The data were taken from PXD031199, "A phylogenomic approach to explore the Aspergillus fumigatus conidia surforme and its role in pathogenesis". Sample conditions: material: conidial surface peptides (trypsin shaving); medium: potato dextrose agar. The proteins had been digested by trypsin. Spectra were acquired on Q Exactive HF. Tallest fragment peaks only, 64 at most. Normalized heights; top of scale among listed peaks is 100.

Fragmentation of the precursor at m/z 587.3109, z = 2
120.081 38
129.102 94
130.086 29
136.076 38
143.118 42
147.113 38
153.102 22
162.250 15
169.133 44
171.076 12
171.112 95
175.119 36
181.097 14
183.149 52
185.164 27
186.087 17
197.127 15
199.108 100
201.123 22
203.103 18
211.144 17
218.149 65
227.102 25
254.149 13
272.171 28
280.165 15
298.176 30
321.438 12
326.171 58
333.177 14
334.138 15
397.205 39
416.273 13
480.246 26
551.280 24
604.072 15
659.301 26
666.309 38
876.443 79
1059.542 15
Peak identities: 120.081 immonium F | 129.102 y1-H2O+ | 130.086 y1-NH3+ | 147.113 y1+ | 169.133 internal PV-CO | 171.112 a2+ | 181.097 b2-H2O+ | 183.149 internal PI-CO | 197.127 internal PV | 199.108 b2+ | 201.123 y2-NH3+ | 211.144 internal PI | 218.149 y2+ | 280.165 b3-H2O+ | 298.176 b3+ | 326.171 internal PID | 333.177 y3+ | 334.138 internal DAF | 397.205 internal PIDA | 480.246 y4+ | 551.280 y5+ | 659.301 internal PIDAFD | 666.309 y6+ | 876.443 y8+
First choice: TPVPIDAFDAK
Est. probability: 99%
PTMs: none
Formula: C54H84N12O17
Calculated mass: 1172.6077 Da
Error: -0.4 ppm
Share of listed intensity explained: 74%
Cleavages seen: 8 of 10
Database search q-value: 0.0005
Observed mass: 1172.607 Da
Residues the ladder does not order: T1-P2, P4-I5